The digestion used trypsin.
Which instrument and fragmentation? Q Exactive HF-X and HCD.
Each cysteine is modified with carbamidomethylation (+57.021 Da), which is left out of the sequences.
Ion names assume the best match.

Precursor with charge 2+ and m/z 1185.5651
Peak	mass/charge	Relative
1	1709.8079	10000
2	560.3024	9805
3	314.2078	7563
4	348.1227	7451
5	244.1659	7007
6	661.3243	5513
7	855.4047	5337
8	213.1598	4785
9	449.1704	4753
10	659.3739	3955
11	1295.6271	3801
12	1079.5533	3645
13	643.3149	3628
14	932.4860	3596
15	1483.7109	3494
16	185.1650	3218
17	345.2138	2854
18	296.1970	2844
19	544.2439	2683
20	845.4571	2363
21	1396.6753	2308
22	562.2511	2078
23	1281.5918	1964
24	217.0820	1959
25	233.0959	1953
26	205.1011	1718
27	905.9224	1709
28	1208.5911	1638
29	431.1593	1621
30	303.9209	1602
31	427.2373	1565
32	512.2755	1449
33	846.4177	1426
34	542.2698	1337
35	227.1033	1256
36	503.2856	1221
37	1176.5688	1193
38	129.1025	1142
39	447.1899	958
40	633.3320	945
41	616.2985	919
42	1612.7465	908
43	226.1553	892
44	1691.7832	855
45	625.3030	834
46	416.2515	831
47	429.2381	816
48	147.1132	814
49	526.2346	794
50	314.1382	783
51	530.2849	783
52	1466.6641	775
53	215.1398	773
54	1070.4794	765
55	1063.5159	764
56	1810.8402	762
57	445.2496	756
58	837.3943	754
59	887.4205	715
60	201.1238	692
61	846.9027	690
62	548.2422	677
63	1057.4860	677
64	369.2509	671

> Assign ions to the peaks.
129.10 = y1-H2O | 147.11 = y1 | 185.17 = a2 | 201.12 = internal VT | 205.10 = internal TM-CO | 213.16 = b2 | 217.08 = internal DT | 226.16 = y2-H2O | 227.10 = internal PE | 233.10 = internal TM | 244.17 = y2 | 296.20 = b3-H2O | 314.14 = internal DTP | 314.21 = b3 | 345.21 = y3 | 348.12 = internal TMD | 416.25 = y4 | 427.24 = b4-H2O | 445.25 = b4 | 447.19 = internal VTMD | 449.17 = internal TMDT | 503.29 = y5 | 542.27 = b5-H2O | 560.30 = y6 | 633.33 = a6 | 643.31 = b6-H2O | 659.37 = y7 | 661.32 = b6 | 845.46 = y8 | 855.40 = y16(2+) | 887.42 = b8 | 905.92 = y17(2+) | 932.49 = y9 | 1057.49 = b10-H2O | 1070.48 = y20-H2O(2+) | 1079.55 = y10 | 1176.57 = p-H2O(2+) | 1208.59 = y11 | 1295.63 = y12 | 1396.68 = y13 | 1483.71 = y14 | 1612.75 = y15 | 1691.78 = y16-H2O | 1709.81 = y16 | 1810.84 = b16

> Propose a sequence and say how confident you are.
1. LVTMDTPESTSEFSWVGSATPK, 99%

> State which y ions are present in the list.
y1, y2, y3, y4, y5, y6, y7, y8, y9, y10, y11, y12, y13, y14, y15, y16 and y17.

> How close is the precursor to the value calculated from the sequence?
Compared with the calculated m/z (1185.5621), the error amounts to +2.5 ppm.

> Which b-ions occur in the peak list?
b2, b3, b4, b6, b8 and b16.